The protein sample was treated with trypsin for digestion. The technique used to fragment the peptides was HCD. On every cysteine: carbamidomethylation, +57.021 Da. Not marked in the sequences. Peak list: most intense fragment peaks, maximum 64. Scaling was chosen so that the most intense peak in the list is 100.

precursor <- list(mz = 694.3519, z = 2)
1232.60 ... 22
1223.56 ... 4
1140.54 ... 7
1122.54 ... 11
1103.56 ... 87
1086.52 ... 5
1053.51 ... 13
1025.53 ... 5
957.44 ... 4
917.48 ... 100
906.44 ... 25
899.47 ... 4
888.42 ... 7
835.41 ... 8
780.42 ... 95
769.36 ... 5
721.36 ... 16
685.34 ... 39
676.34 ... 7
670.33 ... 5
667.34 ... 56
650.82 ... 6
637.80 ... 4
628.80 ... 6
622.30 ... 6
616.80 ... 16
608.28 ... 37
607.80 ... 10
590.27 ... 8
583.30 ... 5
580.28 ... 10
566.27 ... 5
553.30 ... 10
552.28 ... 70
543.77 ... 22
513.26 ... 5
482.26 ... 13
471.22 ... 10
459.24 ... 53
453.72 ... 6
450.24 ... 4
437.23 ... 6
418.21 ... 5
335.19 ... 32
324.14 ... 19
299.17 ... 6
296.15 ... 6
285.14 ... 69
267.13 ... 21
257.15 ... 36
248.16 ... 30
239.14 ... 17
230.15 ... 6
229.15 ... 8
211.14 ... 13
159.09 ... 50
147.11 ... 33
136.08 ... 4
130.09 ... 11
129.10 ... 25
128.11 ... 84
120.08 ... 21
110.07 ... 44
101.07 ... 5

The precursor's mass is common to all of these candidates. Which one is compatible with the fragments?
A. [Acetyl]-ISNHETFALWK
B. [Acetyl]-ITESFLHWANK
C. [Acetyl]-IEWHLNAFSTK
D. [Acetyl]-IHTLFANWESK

Chosen: C ([Acetyl]-IEWHLNAFSTK). Matched b and y ions per candidate: 3 for A, 4 for B, 23 for C and 5 for D.

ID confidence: 99%
Assignments: imm H = 110.07; imm F = 120.08; a1+ = 128.11; y1-H2O+ = 129.10; y1-NH3+ = 130.09; y1+ = 147.11; imm W = 159.09; y2-H2O+ = 230.15; y2+ = 248.16; a2+ = 257.15; b2-H2O+ = 267.13; b2+ = 285.14; internal WH-CO = 296.15; internal LNA = 299.17; internal WH = 324.14; y3+ = 335.19; b6++ = 418.21; internal WHL = 437.23; y8-H2O++ = 450.24; b7++ = 453.72; y8++ = 459.24; b3+ = 471.22; y4+ = 482.26; y9-NH3++ = 543.77; y9++ = 552.28; y5+ = 553.30; internal EWHL = 566.27; a4+ = 580.28; b4-H2O+ = 590.27; y10-H2O++ = 607.80; b4+ = 608.28; y10++ = 616.80; y6+ = 667.34; p-H2O++ = 685.34; b5+ = 721.36; y7+ = 780.42; b6+ = 835.41; y8-H2O+ = 899.47; b7+ = 906.44; y8+ = 917.48; b8+ = 1053.51; y9+ = 1103.56; b9-H2O+ = 1122.54; b9+ = 1140.54; y10+ = 1232.60